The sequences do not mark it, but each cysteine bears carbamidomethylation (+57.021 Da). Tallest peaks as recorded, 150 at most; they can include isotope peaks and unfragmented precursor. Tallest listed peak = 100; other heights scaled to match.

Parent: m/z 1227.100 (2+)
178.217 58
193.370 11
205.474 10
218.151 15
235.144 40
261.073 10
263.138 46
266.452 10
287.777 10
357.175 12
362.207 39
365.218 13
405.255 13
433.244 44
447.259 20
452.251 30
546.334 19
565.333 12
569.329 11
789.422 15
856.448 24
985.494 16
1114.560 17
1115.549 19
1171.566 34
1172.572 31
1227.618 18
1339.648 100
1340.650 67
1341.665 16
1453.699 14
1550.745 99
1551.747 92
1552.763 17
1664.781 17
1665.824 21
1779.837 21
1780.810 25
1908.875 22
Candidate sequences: {"YVVALQDNPNPAGEESGFLSFAK": "99%"}
Formula: C111H165N27O36; Calculated mass: 2452.1911 Da; Cleavages seen: 17 of 22; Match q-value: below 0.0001; Order not fixed by the main ion series: Y1-V2, P11-A12, S16-F18, A22-K23
Identified fragments: {"218.151": "y2", "235.144": "a2", "263.138": "b2", "357.175": "internal-LQD", "362.207": "b3", "365.218": "y3", "433.244": "b4", "452.251": "y4", "546.334": "b5", "565.333": "y5", "789.422": "b7", "856.448": "y8", "985.494": "y9", "1114.560": "b10", "1171.566": "y11", "1172.572": "y11 M+1", "1339.648": "b13", "1340.650": "b13 M+1", "1341.665": "b13 M+2", "1453.699": "y14", "1550.745": "y15", "1551.747": "y15 M+1", "1552.763": "y15 M+2", "1664.781": "y16", "1779.837": "y17"}

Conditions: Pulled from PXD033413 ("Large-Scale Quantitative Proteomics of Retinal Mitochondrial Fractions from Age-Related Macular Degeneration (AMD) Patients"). Species: Homo sapiens. Experimental condition: material: retinal pigment epithelium, organelle-enriched fraction; clinical group: no AMD (Minnesota Grading System stage 1). The peptides come from proteins digested with trypsin. Spectra from Orbitrap Fusion Lumos.